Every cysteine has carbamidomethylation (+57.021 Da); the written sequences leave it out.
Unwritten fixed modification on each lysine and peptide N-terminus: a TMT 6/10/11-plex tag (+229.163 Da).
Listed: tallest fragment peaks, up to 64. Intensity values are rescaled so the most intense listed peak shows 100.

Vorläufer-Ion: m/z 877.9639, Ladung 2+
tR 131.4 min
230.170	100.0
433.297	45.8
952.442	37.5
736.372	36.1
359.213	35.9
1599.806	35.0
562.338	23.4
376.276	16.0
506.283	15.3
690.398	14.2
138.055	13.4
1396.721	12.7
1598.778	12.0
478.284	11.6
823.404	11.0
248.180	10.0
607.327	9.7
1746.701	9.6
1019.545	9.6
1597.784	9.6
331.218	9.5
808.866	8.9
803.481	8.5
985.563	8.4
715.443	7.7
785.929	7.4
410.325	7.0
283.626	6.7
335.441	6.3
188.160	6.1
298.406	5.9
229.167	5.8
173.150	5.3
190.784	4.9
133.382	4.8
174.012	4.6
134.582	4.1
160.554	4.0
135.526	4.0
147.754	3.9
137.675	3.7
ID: EFTESQ[Deamidated]LQEGK - 0.99
Modifications: deamidation on Q6 | Molecular formula: C71[13C]8H125N15[15N]2O27 | Precursor mass error: -0.4 ppm | Explained intensity: 65% | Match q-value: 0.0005 | Protein match: Transgelin (TAGLN, Q01995) | Protein positions: 162-172 | Taxon: Homo sapiens | Precursor neutral mass: 1753.913 Da
Fragment matches:
230.170	100.0 = intact tag
433.297	45.8 = y2
952.442	37.5 = b6
736.372	36.1 = b4
359.213	35.9 = b1
1599.806	35.0 = ?
562.338	23.4 = y3
376.276	16.0 = y1
506.283	15.3 = b2
690.398	14.2 = y4
138.055	13.4 = ?
1396.721	12.7 = y10
1598.778	12.0 = ?
478.284	11.6 = a2
823.404	11.0 = b5
248.180	10.0 = ?
607.327	9.7 = b3
1746.701	9.6 = ?
1019.545	9.6 = ?
1597.784	9.6 = ?
331.218	9.5 = a1
808.866	8.9 = ?
803.481	8.5 = y5
985.563	8.4 = ?
715.443	7.7 = ?
785.929	7.4 = ?
410.325	7.0 = ?
283.626	6.7 = ?
335.441	6.3 = ?
188.160	6.1 = ?
298.406	5.9 = ?
229.167	5.8 = ?
173.150	5.3 = ?
190.784	4.9 = ?
133.382	4.8 = ?
174.012	4.6 = ?
134.582	4.1 = ?
160.554	4.0 = ?
135.526	4.0 = ?
147.754	3.9 = ?
137.675	3.7 = ?

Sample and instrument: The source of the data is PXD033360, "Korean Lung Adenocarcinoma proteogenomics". The sample under study is from Homo sapiens. Sample details: material: lung tissue; clinical group: never-smoker lung adenocarcinoma without EGFR or ALK alteration; extract: tryptic peptides, high-pH reversed-phase fraction, global proteome; fraction: 13. The protease here was trypsin. MS2 spectra: HCD, acquired on Q Exactive.